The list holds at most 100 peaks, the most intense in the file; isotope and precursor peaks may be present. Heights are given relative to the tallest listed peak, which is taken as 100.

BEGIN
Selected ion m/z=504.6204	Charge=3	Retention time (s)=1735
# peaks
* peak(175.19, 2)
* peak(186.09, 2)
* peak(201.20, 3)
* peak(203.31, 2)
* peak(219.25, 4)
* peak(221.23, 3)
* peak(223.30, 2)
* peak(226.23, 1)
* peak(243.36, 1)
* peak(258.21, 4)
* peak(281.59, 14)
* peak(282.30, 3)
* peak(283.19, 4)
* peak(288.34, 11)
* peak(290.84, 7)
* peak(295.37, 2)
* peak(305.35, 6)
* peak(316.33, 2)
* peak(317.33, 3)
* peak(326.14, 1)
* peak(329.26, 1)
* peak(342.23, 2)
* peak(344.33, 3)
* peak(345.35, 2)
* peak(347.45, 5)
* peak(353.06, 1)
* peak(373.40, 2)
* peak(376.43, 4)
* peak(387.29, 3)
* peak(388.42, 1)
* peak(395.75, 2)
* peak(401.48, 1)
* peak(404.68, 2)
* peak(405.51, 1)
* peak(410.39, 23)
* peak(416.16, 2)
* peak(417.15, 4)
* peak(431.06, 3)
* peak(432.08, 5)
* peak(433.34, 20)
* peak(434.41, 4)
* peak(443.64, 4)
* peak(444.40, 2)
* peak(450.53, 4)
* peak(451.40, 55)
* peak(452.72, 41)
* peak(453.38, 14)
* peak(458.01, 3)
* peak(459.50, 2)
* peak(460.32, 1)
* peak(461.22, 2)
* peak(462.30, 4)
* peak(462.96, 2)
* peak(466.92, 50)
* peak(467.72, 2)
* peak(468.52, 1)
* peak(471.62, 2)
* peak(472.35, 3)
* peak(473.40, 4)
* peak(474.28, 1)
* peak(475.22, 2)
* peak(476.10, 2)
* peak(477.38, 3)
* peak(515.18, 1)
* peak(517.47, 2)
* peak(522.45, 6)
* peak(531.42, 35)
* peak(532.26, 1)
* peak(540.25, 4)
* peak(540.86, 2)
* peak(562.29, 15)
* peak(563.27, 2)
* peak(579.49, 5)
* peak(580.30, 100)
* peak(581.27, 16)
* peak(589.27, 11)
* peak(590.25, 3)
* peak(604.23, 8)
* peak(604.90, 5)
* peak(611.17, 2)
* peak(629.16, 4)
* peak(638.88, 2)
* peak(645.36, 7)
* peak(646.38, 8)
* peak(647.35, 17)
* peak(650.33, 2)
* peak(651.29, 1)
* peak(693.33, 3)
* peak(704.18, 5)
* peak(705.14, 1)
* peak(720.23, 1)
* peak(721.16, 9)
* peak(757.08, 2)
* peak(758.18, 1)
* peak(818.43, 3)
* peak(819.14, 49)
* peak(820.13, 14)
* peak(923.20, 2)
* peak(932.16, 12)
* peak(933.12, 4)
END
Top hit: (+304.21)-QGVDDIEK(+304.21)
P(correct): 98%
Other candidates: none found
Theoretical neutral mass: 1510.8452 Da
Share of listed intensity explained: 57%
Protein: Microtubule-associated protein 1B (Map1b, P15205)
Protein positions: 911-918
Order taken from the database: G2-V3
Peaks accounted for:
* 404.68 = y4²⁺
* 410.39 = b5²⁺
* 433.34 = b1
* 434.41 = b1 iso1
* 451.40 = y1
* 453.38 = y5-H2O²⁺
* 466.92 = b6²⁺
* 531.42 = b7²⁺
* 540.25 = y7²⁺
* 562.29 = y2-H2O
* 580.30 = y2
* 581.27 = y2 iso1
* 589.27 = b3
* 590.25 = b3 iso1
* 693.33 = y3
* 704.18 = b4
* 705.14 = b4 iso1
* 819.14 = b5
* 820.13 = b5 iso1

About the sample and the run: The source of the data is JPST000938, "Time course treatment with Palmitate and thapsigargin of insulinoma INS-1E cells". Sampled organism(s): Rattus rattus. Sample details: material: INS-1E insulinoma cells; strain: INS-1E. Digest: trypsin. Measured on LTQ Orbitrap Velos (CID). MS2 resolution: low (0.5 m/z tolerance).